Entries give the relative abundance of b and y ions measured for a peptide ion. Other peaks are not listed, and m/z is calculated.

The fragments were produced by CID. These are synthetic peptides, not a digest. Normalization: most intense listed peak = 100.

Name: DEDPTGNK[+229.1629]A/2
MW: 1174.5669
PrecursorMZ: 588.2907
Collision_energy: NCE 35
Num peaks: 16
245.08 3 b2+
360.10 8 b3+
408.74 93 y6++
447.31 15 y2+
457.16 7 b4+
466.26 50 y7++
530.78 7 y8++
543.77 100 b8++
558.20 16 b5+
561.36 13 y3+
615.23 4 b6+
618.38 9 y4+
719.42 4 y5+
729.27 11 b7+
816.48 10 y6+
931.50 8 y7+

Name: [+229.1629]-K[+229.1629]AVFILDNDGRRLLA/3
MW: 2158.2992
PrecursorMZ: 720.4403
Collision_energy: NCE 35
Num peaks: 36
294.22 7 b1++
314.72 3 y5++
316.22 3 y3+
329.74 17 b2++
343.23 83 y6++
379.27 27 b3++
400.74 10 y7++
452.80 70 b4++
457.76 100 y8++
472.32 17 y4+
509.35 83 b5++
515.28 13 y9++
565.89 100 b6++
571.82 23 y10++
587.43 37 b1+
623.40 47 b7++
628.43 27 y5+
658.47 40 b2+
680.42 47 b8++
685.45 97 y6+
701.89 60 y12++
737.94 37 b9++
751.43 7 y13++
757.53 17 b3+
766.45 13 b10++
786.95 13 y14++
800.47 10 y7+
844.50 13 b11++
904.60 20 b4+
914.52 17 y8+
922.55 10 b12++
1017.69 17 b5+
1029.54 20 y9+
1130.77 7 b6+
1245.80 60 b7+
1474.87 20 b9+

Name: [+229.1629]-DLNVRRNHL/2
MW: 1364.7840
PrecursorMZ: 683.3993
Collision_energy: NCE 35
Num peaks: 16
269.16 2 y2+
345.20 17 b1+
383.20 2 y3+
454.76 12 y7++
458.28 51 b2+
492.30 5 b6++
511.30 100 y8++
539.30 8 y4+
549.32 18 b7++
572.32 3 b3+
617.85 84 b8++
671.39 2 b4+
794.47 1 y6+
827.49 5 b5+
983.59 3 b6+
1021.60 12 y8+

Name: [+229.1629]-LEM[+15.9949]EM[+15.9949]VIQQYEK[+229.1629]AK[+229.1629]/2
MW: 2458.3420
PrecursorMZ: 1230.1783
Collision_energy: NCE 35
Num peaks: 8
376.28 33 y1+
804.57 100 y3+
1042.54 33 b13++
1096.68 67 y5+
1107.56 67 b7+
1352.79 100 y7+
1465.88 67 y8+
1655.79 33 b11+